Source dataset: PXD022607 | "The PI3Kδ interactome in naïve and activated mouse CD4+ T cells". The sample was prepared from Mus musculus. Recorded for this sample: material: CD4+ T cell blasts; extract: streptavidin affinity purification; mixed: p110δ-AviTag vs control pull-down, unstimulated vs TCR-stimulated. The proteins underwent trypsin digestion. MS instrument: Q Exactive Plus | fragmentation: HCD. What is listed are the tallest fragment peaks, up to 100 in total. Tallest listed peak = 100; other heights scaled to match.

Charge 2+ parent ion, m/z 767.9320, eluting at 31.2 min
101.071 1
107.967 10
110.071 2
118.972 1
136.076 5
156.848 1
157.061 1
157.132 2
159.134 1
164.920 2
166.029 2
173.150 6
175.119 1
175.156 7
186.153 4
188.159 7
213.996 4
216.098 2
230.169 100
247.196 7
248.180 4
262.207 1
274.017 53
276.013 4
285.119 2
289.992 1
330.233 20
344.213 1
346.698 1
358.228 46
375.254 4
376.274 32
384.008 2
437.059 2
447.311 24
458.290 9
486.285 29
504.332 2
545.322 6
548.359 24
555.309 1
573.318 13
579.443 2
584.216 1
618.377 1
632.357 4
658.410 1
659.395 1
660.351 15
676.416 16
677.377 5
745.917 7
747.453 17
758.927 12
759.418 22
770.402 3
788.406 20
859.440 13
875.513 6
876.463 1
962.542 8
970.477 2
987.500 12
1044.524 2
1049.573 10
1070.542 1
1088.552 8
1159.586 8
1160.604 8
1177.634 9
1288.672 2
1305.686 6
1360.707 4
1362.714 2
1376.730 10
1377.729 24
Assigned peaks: 376.274 = y1+; 447.311 = y2+; 548.359 = y3+; 676.416 = y4+; 747.453 = y5+; 875.513 = y6+; 962.542 = y7+; 1049.573 = y8+; 1177.634 = y9+; 358.228 = b1+; 486.285 = b2+; 573.318 = b3+; 660.351 = b4+; 788.406 = b5+; 859.440 = b6+; 987.500 = b7+; 1088.552 = b8+; 1159.586 = b9+; 658.410 = y4-H2O+; 659.395 = y4-NH3+; 1160.604 = y9-NH3+; 555.309 = b3-H2O+; 770.402 = b5-H2O+; 970.477 = b7-NH3+; 1070.542 = b8-H2O+; 330.233 = a1+; 458.290 = a2+; 545.322 = a3+; 632.357 = a4+; 758.927 = prec-H2O++; 759.418 = prec-NH3++; 216.098 = int. QS; 101.071 = Imm-Q; 230.169 = intact tag
Interpretation: (+229.16)-QQSSQAQTAK(+229.16)
ID confidence: secure, 99%
Mods: a TMT 6/10/11-plex tag on the N-terminus and a TMT 6/10/11-plex tag on K10 | Calculated mass: 1533.8517 Da | Mass error: -1.4 ppm | Matched intensity: 71% | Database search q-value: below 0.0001 | Measured neutral mass: 1533.849 Da